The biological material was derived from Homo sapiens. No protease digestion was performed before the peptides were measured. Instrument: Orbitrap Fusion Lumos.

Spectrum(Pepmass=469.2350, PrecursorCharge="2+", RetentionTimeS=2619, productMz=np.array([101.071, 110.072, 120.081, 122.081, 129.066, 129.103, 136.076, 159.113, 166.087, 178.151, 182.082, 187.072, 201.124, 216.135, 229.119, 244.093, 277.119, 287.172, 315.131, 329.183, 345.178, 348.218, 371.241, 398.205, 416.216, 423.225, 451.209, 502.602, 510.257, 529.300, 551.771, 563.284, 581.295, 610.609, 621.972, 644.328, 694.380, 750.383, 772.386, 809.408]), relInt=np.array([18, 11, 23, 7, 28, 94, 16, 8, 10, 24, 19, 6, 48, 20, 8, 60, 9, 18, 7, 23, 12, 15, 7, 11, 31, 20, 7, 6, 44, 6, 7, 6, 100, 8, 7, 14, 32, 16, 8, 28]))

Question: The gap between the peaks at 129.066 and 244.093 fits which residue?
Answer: Gap of 115.027 observed, consistent with residue mass 115.027 for aspartate (D).

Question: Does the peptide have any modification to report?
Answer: No reportable modification.

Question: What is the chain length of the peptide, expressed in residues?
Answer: Residue count: 9.

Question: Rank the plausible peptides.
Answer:
  GADIASKEF (99%)

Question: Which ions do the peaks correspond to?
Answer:
a2 101.071
imm. F 120.081
b2 129.066
y1 166.087
int AD 187.072
int DI-CO 201.124
int SK 216.135
int DI 229.119
b3 244.093
y2-H2O 277.119
int ASK 287.172
int SKE 345.178
int ASKE 416.216
y3 423.225
y4 510.257
y5-H2O 563.284
y5 581.295
y6 694.380
b8 772.386
y7 809.408

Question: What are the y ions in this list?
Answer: y1, y3, y4, y5, y6 and y7.

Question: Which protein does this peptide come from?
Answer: Lysine-specific demethylase 5B (KDM5B, Q9UGL1), residues 426 to 434.

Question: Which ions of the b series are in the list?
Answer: b2, b3 and b8.

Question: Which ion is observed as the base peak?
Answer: The peak at m/z 581.295 belongs to y5, i.e. the last 5 residues (ASKEF), charge 1+.